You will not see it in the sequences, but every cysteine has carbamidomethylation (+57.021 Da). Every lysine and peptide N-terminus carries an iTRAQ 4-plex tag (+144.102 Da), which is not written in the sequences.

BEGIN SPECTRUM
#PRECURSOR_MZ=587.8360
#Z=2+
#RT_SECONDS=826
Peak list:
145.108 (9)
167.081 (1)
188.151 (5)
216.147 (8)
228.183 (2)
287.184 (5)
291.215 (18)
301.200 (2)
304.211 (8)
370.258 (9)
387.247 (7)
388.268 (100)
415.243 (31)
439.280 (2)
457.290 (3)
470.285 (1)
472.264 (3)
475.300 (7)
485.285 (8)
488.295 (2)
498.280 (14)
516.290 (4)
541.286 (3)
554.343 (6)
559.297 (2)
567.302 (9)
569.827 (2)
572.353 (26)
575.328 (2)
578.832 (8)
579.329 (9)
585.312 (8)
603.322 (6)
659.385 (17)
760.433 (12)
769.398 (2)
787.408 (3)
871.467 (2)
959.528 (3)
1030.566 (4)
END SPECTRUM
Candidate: AAQTSPSPK
Reliability: confident
Other candidates: none found
Modified residues: only the fixed ones | Explained intensity: 87% | Bonds covered: 8 of 8 | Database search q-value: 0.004 | Protein match: ATP synthase F(1) complex subunit beta, mitochondrial (ATP5F1B, P06576) | Taxon: Homo sapiens | Neutral mass: 1173.657 Da | Order taken from the database: none
Peak identities: 145.108 is whole tag; 188.151 is a1; 216.147 is b1; 287.184 is b2; 291.215 is y1; 370.258 is y2-H2O; 387.247 is a3; 388.268 is y2; 415.243 is b3; 457.290 is y3-H2O; 475.300 is y3; 488.295 is a4; 498.280 is b4-H2O; 516.290 is b4; 554.343 is y4-H2O; 572.353 is y4; 575.328 is a5; 578.832 is parent-H2O^2+; 579.329 is parent-NH3^2+; 585.312 is b5-H2O; 603.322 is b5; 659.385 is y5; 760.433 is y6; 769.398 is b7-H2O; 787.408 is b7; 871.467 is y7-NH3; 959.528 is y8

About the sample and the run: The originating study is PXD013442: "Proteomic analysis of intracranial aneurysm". The sample under study is from Homo sapiens. Experimental condition: material: brain vessel tissue; groups in itraq mix: control and three intracranial aneurysm subgroups (pooled). Cleavage enzyme: trypsin. Fragmentation was carried out by HCD, with LTQ Orbitrap as the instrument.